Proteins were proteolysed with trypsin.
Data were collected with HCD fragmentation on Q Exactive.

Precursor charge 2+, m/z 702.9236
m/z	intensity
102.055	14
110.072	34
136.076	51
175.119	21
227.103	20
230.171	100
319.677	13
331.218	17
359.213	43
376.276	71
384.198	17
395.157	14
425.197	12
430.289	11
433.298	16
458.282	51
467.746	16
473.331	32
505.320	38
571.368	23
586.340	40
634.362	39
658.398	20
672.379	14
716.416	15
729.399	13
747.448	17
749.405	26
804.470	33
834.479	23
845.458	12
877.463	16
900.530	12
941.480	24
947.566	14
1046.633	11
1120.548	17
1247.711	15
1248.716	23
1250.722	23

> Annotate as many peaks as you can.
376.276: y1 +K[TMT6plex]; 505.320: y2 +E; 634.362: y3 +E; 747.448: y4 +L; 834.479: y5 +S; 947.566: y6 +L; 1046.633: y7 +V; 359.213: b1 +[TMT6plex]-E; 458.282: b2 +V; 571.368: b3 +L; 658.398: b4 +S; 900.530: b6 +LE; 331.218: a1; 430.289: a2; 102.055: immonium E; 230.171: cleaved tag

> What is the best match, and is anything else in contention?
[TMT6plex]-EVLSLEEK[TMT6plex] - 0.99

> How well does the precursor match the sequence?
The expected m/z is 702.9211, making the error +3.5 ppm.

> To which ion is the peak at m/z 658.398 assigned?
The signal at m/z 658.398 is annotated b4: the first 4 residues (EVLS), charge 1+.

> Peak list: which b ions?
b1, b2, b3, b4 and b6.

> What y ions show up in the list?
y1, y2, y3, y4, y5, y6 and y7.